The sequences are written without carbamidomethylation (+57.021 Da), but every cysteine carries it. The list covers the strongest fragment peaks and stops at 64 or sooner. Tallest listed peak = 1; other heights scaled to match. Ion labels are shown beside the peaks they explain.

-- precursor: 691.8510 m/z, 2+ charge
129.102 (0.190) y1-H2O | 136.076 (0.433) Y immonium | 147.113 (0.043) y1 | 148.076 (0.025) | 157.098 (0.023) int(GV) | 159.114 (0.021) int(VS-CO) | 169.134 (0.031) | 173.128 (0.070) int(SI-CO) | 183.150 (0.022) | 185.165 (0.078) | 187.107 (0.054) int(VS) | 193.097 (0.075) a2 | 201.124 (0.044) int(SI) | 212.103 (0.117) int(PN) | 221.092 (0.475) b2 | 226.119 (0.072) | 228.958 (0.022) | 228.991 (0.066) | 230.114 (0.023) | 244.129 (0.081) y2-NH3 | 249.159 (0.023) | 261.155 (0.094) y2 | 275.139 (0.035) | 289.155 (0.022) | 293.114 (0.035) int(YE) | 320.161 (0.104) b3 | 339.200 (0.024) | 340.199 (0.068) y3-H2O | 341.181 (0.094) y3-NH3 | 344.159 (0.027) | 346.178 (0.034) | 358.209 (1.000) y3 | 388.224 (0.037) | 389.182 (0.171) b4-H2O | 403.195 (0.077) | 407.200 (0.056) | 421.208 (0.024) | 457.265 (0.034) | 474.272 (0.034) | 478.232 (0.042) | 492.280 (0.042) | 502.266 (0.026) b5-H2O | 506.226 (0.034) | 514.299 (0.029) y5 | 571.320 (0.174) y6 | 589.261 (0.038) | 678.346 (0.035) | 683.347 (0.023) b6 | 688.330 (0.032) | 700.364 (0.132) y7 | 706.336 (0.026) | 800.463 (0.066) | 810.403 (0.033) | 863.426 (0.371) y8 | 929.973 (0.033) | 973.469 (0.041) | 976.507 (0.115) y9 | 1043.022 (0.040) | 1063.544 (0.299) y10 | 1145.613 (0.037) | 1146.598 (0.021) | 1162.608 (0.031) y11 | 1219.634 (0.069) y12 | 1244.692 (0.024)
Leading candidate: YGVSIYEGGVPNK (very strong)
PTMs: none | Chemical formula: C63H95N15O20 | Precursor mass error: -0.2 ppm | Explained intensity: 77% | Bonds covered: 11 of 12 | Measured neutral mass: 1381.687 Da | Stretches of unproven order: G9-V10

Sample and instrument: The sample: organism: Metallosphaera javensis and Candidatus Micrarchaeota ARM-1; material: whole cells; treatment: co-culture with symbiont ARM-1. Proteolysis was carried out with trypsin. Mass spectrometer Orbitrap Exploris 480, fragmentation HCD.